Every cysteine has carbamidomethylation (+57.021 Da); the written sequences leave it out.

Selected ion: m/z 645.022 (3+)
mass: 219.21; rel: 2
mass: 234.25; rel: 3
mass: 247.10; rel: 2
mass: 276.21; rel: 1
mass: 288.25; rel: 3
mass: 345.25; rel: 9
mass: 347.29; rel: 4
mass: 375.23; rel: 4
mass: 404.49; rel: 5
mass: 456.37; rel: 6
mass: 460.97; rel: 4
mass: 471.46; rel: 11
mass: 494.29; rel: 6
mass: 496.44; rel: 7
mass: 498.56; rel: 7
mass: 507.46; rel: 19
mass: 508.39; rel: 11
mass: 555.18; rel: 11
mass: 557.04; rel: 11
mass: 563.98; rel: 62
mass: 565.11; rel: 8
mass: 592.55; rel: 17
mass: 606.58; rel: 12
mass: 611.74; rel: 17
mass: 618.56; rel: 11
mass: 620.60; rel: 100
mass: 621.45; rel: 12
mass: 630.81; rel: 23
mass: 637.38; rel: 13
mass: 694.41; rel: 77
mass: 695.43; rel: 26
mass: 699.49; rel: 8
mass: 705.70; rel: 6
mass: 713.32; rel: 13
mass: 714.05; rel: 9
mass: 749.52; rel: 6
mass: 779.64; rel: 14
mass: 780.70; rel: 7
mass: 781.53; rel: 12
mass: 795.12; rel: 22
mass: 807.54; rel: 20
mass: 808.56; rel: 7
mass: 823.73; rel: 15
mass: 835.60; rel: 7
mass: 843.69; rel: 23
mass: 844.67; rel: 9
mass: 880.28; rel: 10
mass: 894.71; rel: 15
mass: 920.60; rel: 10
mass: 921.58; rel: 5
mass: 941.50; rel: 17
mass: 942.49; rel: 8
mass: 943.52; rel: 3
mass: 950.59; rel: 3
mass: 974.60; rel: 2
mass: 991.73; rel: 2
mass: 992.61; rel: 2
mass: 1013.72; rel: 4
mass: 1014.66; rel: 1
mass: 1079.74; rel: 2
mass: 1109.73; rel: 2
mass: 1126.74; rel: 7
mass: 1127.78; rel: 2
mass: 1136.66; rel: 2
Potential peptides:
  SRLDQELK(carb)LIGEYGLR	55%
  (carb)-SRLDQELKLIGEYGLR	30%
These differ only in where the modification sits.
Neutral mass: 1932.044 Da
Assigned peaks, assuming the first:
  288.25 y2
  345.25 y3
  637.38 y5
  694.41 y6
  807.54 y7
  404.49 y7²⁺
  920.60 y8
  460.97 y8²⁺
  1013.72 b8
  507.46 b8²⁺
  1126.74 b9
  563.98 b9²⁺
  620.60 b10²⁺
  713.32 b12²⁺
  795.12 b13²⁺
  823.73 b14²⁺
  880.28 b15²⁺
  1109.73 b9-NH3
  695.43 y6 13C
  808.56 y7 13C
  921.58 y8 13C
  1014.66 b8 13C
  1127.78 b9 13C

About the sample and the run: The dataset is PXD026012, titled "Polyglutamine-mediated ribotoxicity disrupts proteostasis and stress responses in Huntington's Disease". The study covers Homo sapiens and Mus musculus. The sample: method: CID, ion trap MS/MS peak list (MaxQuant). Digestion: trypsin. Fragments were measured at unit resolution, so match them within 0.5 m/z.